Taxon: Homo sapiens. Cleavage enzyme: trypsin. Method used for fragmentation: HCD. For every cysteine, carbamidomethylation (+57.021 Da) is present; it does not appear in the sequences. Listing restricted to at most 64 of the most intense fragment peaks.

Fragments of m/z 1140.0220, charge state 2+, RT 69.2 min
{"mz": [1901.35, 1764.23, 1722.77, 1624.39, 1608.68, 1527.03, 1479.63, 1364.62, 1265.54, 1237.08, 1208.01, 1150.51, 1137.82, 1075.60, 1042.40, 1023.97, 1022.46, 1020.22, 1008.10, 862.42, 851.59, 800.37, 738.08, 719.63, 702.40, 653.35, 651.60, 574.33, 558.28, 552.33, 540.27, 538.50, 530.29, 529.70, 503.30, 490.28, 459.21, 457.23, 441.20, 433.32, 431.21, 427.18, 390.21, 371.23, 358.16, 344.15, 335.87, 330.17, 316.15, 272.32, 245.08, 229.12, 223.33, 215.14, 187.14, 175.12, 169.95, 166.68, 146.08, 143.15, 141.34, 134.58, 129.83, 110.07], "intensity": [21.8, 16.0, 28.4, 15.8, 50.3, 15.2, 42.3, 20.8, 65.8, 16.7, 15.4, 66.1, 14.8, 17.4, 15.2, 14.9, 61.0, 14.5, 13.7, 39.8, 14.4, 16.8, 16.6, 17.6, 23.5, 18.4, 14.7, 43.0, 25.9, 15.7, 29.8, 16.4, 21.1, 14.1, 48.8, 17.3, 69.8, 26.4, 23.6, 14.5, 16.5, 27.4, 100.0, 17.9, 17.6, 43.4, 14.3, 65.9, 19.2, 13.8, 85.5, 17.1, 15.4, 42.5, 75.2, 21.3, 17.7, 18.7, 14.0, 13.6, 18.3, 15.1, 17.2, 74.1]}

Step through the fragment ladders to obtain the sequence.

Since the precursor at m/z 1140.0220 has charge 2+, its neutral mass is 2278.029 Da.

Series: y; read from: C-terminus; start: water plus a proton (19.018):
y1 175.12: +156.10 = R
y3 390.21: +215.09 = a gap that could be N + T, or Q + S
y4 503.30: +113.09 = L/I
y5 574.33: +71.03 = A
y6 702.40: +128.07 = Q
y7 862.42: +160.02 = C(+57.02)
y8 1022.46: +160.04 = C(+57.02)
y9 1150.51: +128.05 = Q
y10 1265.54: +115.03 = D
y11 1364.62: +99.08 = V
y12 1479.63: +115.01 = D
y13 1608.68: +129.05 = E
From the final y ion to the full peptide (MH+): 670.36 = residues not identified by this step

b series from the N-terminal end, starting value H+ (1.007):
b2 215.14: +214.13 = a gap that could be L/I + T
b3 330.17: +115.03 = D
b4 459.21: +129.04 = a mass that would fit E
b5 558.28: +99.07 = V

The complement of y 1608.68 lies 113.08 from b 558.28: L/I

The steps fix <214.13>D<129.04>VLEDVDQCCQAL<215.09>R, where a mass stands for residues that they leave open. Read L as L or I.

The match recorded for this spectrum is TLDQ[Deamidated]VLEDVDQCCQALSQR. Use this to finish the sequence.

TL weighs 214.132, for the gap of 214.13.
Q[Deamidated] weighs 129.043, for the gap of 129.04.
SQ weighs 215.091, for the gap of 215.09.
The peptide's calculated mass is 2278.021 Da.

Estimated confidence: 0.99
Peak identities: 175.12 is y(1) | 390.21 is y(3) | 503.30 is y(4) | 574.33 is y(5) | 702.40 is y(6) | 862.42 is y(7) | 1022.46 is y(8) | 1150.51 is y(9) | 1265.54 is y(10) | 1364.62 is y(11) | 1479.63 is y(12) | 1608.68 is y(13) | 215.14 is b(2) | 330.17 is b(3) | 459.21 is b(4) | 558.28 is b(5) | 1023.97 is y(17)-H2O++ | 441.20 is b(4)-H2O | 540.27 is b(5)-H2O | 653.35 is b(6)-H2O | 187.14 is a(2) | 431.21 is a(4) | 530.29 is a(5) | 229.12 is int. LD | 245.08 is int. DQ[Deamidated] | 344.15 is int. DQ[Deamidated]V | 358.16 is int. LDQ[Deamidated] | 457.23 is int. LDQ[Deamidated]V